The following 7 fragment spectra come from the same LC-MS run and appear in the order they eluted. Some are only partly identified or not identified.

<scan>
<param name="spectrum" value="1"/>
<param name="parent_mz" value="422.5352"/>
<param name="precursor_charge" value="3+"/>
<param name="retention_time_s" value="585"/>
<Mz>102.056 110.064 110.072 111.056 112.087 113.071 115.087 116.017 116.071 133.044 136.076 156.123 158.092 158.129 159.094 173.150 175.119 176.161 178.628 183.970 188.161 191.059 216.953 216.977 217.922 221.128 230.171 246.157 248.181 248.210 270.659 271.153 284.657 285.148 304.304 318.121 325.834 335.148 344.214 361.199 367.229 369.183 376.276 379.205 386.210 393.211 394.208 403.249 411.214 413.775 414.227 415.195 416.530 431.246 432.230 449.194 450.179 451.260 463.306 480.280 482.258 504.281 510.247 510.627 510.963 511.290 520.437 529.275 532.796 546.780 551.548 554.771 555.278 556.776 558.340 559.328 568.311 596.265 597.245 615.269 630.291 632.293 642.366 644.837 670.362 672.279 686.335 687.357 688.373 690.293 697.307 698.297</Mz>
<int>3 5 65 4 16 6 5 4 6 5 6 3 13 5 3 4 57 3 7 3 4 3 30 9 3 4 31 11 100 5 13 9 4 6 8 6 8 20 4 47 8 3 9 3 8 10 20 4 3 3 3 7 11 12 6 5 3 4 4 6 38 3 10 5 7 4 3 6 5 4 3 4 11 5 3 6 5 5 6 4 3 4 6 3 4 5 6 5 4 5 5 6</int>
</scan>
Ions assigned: [(175.119, "y1 +R"), (335.148, "y2 +C(cam)"), (450.179, "y3 +N(deam)"), (597.245, "y4 +F"), (698.297, "y5 +T"), (344.214, "b1 +(tmt)-N"), (431.246, "b2 +S"), (568.311, "b3 +H"), (284.657, "b3^2"), (158.092, "y1-NH3"), (318.121, "y2-NH3"), (403.249, "a2"), (416.530, "precursor-H2O^3"), (110.072, "imm(H)"), (112.087, "imm(R-NH3)"), (133.044, "imm(C(cam))"), (230.171, "cleaved tag"), (159.094, "y1-NH3+i")]
Candidates, best first: {"(tmt)-NSHTFN(deam)C(cam)R": 0.90}

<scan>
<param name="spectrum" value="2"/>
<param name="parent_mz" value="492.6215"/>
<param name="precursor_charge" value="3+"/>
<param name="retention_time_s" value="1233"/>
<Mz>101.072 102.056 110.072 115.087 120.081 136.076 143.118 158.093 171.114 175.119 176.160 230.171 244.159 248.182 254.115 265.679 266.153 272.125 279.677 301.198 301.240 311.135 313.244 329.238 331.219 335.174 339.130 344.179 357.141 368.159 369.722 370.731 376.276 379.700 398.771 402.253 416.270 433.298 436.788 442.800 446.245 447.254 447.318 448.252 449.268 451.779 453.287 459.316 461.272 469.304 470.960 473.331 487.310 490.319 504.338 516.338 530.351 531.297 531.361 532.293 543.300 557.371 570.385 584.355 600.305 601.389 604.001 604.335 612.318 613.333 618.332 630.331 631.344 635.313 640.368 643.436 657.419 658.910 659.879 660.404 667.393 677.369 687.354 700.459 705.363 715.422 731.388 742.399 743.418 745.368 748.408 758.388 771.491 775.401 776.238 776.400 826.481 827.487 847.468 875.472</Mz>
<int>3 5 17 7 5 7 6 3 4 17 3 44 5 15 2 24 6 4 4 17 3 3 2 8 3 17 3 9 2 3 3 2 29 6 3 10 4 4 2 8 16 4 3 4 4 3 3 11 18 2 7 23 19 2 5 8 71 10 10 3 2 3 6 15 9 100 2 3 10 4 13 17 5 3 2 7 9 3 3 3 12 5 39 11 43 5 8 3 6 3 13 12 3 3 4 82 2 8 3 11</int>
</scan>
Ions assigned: [(376.276, "y1 +K(tmt)"), (459.316, "y2 +T(-h2o)"), (530.351, "y3 +A"), (265.679, "y3^2"), (601.389, "y4 +A"), (301.198, "y4^2"), (700.459, "y5 +V"), (771.491, "y6 +A"), (331.219, "b1 +(tmt)-T"), (402.253, "b2 +A"), (531.297, "b3 +E"), (618.332, "b4 +S"), (705.363, "b5 +S"), (776.400, "b6 +A"), (875.472, "b7 +V"), (687.354, "b5-H2O"), (758.388, "b6-H2O"), (677.369, "a5"), (748.408, "a6"), (143.118, "internal-AV-CO"), (171.114, "internal-AV"), (102.056, "imm(E)"), (230.171, "cleaved tag")]
Candidates, best first: {"(tmt)-TAESSAVAAT(-h2o)K(tmt)": 0.90}

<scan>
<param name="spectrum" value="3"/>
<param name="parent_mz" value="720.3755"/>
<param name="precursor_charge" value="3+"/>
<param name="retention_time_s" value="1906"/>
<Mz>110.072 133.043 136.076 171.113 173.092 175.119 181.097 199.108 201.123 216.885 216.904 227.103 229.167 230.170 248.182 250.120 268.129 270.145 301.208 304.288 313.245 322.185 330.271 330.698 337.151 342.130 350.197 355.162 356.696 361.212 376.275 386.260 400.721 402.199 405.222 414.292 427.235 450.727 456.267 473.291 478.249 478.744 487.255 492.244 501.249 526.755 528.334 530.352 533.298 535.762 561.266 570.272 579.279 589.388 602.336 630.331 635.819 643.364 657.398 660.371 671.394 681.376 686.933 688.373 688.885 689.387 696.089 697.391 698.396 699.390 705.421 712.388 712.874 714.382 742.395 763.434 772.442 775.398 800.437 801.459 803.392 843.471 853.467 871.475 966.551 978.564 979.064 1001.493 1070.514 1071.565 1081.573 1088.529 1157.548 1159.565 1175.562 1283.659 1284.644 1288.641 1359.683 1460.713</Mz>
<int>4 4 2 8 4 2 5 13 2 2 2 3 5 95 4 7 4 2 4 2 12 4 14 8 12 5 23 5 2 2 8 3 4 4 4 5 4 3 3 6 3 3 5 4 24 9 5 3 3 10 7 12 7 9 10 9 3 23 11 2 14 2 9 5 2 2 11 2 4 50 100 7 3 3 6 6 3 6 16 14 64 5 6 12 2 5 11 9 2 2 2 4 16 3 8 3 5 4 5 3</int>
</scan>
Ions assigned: [(376.275, "y1 +K(tmt)"), (473.291, "y2 +D(-h2o)"), (602.336, "y3 +E"), (699.390, "y4 +P"), (350.197, "y4^2"), (800.437, "y5 +T"), (400.721, "y5^2"), (871.475, "y6 +A"), (630.331, "y10^2"), (301.208, "b1 +(tmt)-A"), (414.292, "b2 +I"), (528.334, "b3 +N"), (643.364, "b4 +D"), (803.392, "b5 +C(cam)"), (1001.493, "b7 +PT"), (1088.529, "b8 +S"), (1175.562, "b9 +S"), (1288.641, "b10 +L"), (1359.683, "b11 +A"), (1460.713, "b12 +T"), (456.267, "y2-NH3"), (681.376, "y4-H2O"), (853.467, "y6-H2O"), (427.235, "y6-H2O^2"), (966.551, "y7-H2O"), (1070.514, "b8-H2O"), (1157.548, "b9-H2O"), (775.398, "a5"), (270.145, "internal-ATP"), (133.043, "imm(C(cam))"), (230.170, "cleaved tag")]
Candidates, best first: {"(tmt)-AINDC(cam)PTSSLATPED(-h2o)K(tmt)": 0.90}

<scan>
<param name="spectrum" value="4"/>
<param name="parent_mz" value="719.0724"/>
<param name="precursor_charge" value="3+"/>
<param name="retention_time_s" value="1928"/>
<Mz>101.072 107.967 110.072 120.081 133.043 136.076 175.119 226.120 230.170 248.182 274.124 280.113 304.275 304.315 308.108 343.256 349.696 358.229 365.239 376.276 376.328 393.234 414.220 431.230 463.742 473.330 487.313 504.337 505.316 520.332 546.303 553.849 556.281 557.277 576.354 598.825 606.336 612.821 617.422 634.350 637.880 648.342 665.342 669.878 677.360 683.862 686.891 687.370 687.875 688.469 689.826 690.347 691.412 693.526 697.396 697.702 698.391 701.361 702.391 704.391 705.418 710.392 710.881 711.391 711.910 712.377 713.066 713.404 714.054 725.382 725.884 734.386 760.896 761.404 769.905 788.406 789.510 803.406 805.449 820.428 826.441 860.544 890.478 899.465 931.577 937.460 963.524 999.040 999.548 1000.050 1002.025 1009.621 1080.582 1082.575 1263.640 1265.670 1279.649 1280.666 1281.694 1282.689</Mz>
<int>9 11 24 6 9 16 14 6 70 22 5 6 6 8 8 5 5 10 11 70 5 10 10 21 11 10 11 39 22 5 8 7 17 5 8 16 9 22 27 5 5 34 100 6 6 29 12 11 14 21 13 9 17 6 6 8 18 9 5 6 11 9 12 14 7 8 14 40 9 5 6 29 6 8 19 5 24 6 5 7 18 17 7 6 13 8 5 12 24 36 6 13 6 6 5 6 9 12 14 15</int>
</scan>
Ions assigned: [(376.276, "y1 +K(tmt)"), (504.337, "y2 +Q"), (617.422, "y3 +L"), (789.510, "y5 +TA"), (860.544, "y6 +A"), (931.577, "y7 +A"), (546.303, "b2 +(tmt)-C(cam)R"), (463.742, "b6^2"), (556.281, "b8^2 +GQ"), (612.821, "b9^2 +L"), (648.342, "b10^2 +A"), (683.862, "b11^2 +A"), (734.386, "b12^2 +T"), (769.905, "b13^2 +A"), (826.441, "b14^2 +L"), (890.478, "b15^2 +Q"), (487.313, "y2-NH3"), (725.382, "b12-H2O^2"), (760.896, "b13-H2O^2"), (713.066, "precursor-H2O^3"), (713.404, "precursor-NH3^3"), (101.072, "imm(Q)"), (133.043, "imm(C(cam))"), (230.170, "cleaved tag"), (725.884, "b12-H2O^2+i"), (761.404, "b13-H2O^2+i")]
Candidates, best first: {"(tmt)-C(cam)RPGPEGQLAATALQK(tmt)": 0.99}

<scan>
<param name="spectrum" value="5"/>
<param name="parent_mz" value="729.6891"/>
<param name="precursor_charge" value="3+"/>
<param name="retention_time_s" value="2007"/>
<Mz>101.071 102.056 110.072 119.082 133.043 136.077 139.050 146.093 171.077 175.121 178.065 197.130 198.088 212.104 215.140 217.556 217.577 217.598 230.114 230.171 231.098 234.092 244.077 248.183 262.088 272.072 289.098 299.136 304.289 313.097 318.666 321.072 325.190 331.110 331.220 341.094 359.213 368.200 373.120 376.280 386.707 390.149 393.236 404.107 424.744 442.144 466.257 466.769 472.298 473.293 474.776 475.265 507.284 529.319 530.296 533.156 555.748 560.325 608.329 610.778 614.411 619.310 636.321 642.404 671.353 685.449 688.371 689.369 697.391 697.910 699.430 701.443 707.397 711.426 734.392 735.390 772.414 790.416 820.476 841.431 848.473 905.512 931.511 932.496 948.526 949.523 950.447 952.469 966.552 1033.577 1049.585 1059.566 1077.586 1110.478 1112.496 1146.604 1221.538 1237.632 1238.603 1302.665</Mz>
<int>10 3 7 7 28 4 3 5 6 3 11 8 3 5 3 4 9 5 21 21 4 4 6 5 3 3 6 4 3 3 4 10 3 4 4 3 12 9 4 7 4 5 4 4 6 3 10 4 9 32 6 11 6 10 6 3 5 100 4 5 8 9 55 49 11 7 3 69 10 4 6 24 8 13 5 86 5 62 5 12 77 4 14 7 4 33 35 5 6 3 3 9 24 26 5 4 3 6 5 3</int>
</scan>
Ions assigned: [(376.280, "y1 +K(tmt)"), (473.293, "y2 +D(-h2o)"), (560.325, "y3 +S"), (689.369, "y4 +E"), (790.416, "y5 +T"), (950.447, "y6 +C(cam)"), (1110.478, "y7 +C(cam)"), (555.748, "y7^2"), (393.236, "b1 +(tmt)-Y"), (636.321, "b3 +NE"), (735.390, "b4 +V"), (848.473, "b5 +L"), (949.523, "b6 +T"), (1077.586, "b7 +Q"), (671.353, "y4-H2O"), (772.414, "y5-H2O"), (386.707, "y5-H2O^2"), (931.511, "b6-H2O"), (932.496, "b6-NH3"), (1059.566, "b7-H2O"), (608.329, "a3"), (707.397, "a4"), (820.476, "a5"), (1049.585, "a7"), (197.130, "internal-LT-H2O"), (212.104, "internal-TQ-H2O"), (215.140, "internal-LT"), (230.114, "internal-TQ"), (231.098, "internal-TE"), (234.092, "internal-C(cam)T-CO"), (244.077, "internal-C(cam)T-H2O"), (262.088, "internal-C(cam)T"), (289.098, "internal-QC(cam)"), (321.072, "internal-C(cam)C(cam)"), (101.071, "imm(Q)"), (102.056, "imm(E)"), (133.043, "imm(C(cam))"), (136.077, "imm(Y)"), (230.171, "cleaved tag")]
Candidates, best first: {"(tmt)-YNEVLTQC(cam)C(cam)TESD(-h2o)K(tmt)": 0.90}

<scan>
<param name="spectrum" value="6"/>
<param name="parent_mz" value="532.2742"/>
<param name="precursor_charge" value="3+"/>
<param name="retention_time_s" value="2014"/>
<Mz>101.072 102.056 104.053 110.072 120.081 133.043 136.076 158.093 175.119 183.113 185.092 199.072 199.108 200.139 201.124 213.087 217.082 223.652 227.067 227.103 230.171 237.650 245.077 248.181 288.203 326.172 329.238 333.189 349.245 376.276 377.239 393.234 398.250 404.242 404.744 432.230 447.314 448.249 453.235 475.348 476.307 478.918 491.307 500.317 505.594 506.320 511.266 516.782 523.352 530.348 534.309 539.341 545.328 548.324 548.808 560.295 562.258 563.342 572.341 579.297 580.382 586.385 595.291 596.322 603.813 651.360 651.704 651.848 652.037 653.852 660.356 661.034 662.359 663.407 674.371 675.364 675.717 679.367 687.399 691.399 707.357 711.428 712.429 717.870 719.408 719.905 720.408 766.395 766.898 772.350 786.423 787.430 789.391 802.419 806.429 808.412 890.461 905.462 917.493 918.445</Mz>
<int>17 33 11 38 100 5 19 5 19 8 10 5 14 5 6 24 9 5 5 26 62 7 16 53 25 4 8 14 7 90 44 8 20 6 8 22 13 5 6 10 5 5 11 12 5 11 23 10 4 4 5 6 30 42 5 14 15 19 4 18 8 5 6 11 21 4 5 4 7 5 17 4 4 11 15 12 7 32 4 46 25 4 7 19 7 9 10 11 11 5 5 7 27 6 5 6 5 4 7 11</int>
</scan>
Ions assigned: [(175.119, "y1 +R"), (333.189, "y3 +AS"), (562.258, "y5 +NN(deam)"), (789.391, "y7 +NL"), (432.230, "b2 +(tmt)-SD"), (579.297, "b3 +F"), (707.357, "b4 +Q"), (806.429, "b5 +V"), (158.093, "y1-NH3"), (772.350, "y7-NH3"), (679.367, "a4"), (101.072, "imm(Q)"), (120.081, "imm(F)"), (230.171, "cleaved tag")]
Candidates, best first: {"(tmt)-SDFQVNLNN(deam)ASR": 0.50, "(tmt)-SDFQVNLN(deam)NASR": 0.15}
The peaks do not settle the modification site.

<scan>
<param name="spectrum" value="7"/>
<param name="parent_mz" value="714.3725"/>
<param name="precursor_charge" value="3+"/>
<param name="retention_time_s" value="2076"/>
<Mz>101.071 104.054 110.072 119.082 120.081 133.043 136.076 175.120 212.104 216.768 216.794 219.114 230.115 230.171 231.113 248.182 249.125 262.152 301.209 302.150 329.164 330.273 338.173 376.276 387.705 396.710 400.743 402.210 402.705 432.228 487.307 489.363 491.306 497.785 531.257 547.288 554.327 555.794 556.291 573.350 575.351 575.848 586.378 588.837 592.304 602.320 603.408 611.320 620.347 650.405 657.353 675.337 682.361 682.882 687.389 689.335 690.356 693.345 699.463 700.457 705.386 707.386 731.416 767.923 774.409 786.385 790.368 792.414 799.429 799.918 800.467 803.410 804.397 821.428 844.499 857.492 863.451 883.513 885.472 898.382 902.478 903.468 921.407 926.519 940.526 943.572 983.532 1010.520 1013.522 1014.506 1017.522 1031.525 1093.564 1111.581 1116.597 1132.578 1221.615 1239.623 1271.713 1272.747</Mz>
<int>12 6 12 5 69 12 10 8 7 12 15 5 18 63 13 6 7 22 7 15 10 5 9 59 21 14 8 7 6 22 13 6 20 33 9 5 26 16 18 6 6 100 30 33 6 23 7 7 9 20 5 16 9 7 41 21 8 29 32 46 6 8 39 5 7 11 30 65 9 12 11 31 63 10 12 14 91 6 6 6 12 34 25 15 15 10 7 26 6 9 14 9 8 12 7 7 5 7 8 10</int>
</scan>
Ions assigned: no ion series assigned
Candidates, best first: none found

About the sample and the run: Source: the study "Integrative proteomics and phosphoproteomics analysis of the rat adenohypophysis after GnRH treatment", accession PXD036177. Material from Rattus norvegicus was analysed. Sample conditions: material: adenohypophysis; multiplexed conditions: negative control and GnRH (gonadorelin) treated. Enzymatic digestion was performed using trypsin. Spectra were recorded on Q Exactive HF using HCD fragmentation.